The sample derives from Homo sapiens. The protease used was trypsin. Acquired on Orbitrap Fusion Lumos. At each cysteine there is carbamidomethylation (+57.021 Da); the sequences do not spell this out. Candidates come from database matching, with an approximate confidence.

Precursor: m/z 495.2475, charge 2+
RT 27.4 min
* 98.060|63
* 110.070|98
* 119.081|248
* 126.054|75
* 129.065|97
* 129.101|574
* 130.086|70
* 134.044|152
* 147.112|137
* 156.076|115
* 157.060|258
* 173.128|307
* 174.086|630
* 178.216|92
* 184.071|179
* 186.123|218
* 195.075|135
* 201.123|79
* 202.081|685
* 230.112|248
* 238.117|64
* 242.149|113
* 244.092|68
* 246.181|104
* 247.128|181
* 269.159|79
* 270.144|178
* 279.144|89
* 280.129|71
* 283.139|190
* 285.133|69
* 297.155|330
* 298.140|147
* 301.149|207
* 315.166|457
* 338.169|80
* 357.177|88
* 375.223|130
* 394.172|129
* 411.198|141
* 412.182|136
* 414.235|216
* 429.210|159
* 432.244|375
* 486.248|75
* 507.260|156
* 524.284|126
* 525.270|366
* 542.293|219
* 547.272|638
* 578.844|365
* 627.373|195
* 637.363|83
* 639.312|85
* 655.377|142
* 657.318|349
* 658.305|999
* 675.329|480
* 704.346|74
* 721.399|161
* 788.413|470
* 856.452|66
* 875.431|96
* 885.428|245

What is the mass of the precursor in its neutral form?
Applying (m/z − 1.00728) × 2 yields 988.480 Da.

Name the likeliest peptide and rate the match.
NSLQN[+0.9840]GKLD (99%)

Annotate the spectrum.
- 134.044: y1
- 247.128: y2
- 375.223: y3
- 432.244: y4
- 547.272: y5
- 675.329: y6
- 338.169: y6^2+
- 788.413: y7
- 202.081: b2
- 315.166: b3
- 856.452: b8
- 414.235: y4-H2O
- 657.318: y6-H2O
- 658.305: y6-NH3
- 184.071: b2-H2O
- 297.155: b3-H2O
- 298.140: b3-NH3
- 174.086: a2
- 173.128: internal SL-CO
- 186.123: internal GK
- 201.123: internal SL
- 242.149: internal LQ
- 244.092: internal QN[+0.9840]
- 301.149: internal N[+0.9840]GK
- 357.177: internal LQN[+0.9840]
- 429.210: internal QN[+0.9840]GK

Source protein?
TLC domain-containing protein 4 (TLCD4, Q96MV1), residues 255 to 263.

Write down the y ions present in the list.
y1, y2, y3, y4, y5, y6 and y7.

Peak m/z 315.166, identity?
m/z 315.166 is assigned as b3, that is, the first 3 residues (NSL), charge 1+.

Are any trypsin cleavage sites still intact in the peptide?
Missed after K7; count 1.